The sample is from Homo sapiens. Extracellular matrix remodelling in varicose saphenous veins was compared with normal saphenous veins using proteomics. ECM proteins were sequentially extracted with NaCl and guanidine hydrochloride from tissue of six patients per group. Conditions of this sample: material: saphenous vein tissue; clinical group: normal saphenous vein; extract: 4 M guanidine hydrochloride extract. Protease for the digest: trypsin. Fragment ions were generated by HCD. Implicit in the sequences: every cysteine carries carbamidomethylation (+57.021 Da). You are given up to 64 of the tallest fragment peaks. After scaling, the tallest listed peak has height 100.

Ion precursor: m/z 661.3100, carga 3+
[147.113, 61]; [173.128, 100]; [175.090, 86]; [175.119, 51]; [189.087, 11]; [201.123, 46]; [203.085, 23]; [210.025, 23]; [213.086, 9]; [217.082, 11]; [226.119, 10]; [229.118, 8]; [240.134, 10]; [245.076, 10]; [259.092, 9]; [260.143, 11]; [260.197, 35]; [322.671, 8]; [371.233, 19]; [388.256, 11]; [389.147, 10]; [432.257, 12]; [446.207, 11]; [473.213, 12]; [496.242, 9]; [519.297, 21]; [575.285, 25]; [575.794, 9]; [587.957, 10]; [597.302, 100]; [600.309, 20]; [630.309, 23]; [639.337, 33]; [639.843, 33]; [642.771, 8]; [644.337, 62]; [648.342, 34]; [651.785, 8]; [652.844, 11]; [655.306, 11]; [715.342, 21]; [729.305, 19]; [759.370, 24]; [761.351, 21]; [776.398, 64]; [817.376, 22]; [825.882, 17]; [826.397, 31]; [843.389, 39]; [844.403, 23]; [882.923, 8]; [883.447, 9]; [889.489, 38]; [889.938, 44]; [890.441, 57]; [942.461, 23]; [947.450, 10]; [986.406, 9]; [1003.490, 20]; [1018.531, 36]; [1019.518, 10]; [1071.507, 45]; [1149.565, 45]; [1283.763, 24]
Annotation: 147.113: y1, 260.197: y2, 388.256: y3, 519.297: y4, 648.342: y5, 776.398: y6, 889.489: y7, 1018.531: y8, 1149.565: y9, 575.285: y9²⁺, 639.337: y10²⁺, 825.882: y13²⁺, 889.938: y14²⁺, 203.085: b2, 446.207: b4, 371.233: y3-NH3, 759.370: y6-NH3, 817.376: y13-NH3²⁺, 473.213: b8-H2O²⁺, 175.090: a2, 655.306: p-NH3³⁺, 217.082: internal-DE-CO, 245.076: internal-DE, 259.092: internal-EE, 260.143: internal-MK, 389.147: internal-QEM, 639.843: y10²⁺ isotope, 890.441: y14²⁺ isotope
Call: AMKDEEKMELQEMQLK with an M+1 precursor
Reliability: 90%
Modifications: none
Formula: C82H141N21O29S3
Monoisotopic mass: 1979.9366 Da
Explained intensity: 48%
Bond coverage: 13 of 15
Order not fixed by the main ion series: A1-M2